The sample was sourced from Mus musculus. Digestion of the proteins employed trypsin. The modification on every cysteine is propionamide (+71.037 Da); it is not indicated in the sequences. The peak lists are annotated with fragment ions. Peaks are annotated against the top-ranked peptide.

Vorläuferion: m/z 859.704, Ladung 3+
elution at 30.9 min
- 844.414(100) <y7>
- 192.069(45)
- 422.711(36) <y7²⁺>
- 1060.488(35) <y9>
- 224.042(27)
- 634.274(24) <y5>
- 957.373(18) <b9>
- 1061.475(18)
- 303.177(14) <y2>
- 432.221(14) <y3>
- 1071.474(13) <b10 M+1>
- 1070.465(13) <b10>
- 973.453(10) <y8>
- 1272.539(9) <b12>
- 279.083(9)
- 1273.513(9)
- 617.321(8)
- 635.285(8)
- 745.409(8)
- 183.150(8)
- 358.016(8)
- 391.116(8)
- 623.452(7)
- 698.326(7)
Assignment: INHTDSSSDLSDCASEPLSDEQR - probable
Mods: only the fixed ones
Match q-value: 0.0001
From protein: Microtubule cross-linking factor 1 (Mtcl1, Q3UHU5)
Protein positions: 195-217
Species: Mus musculus
Measured neutral mass: 2576.090 Da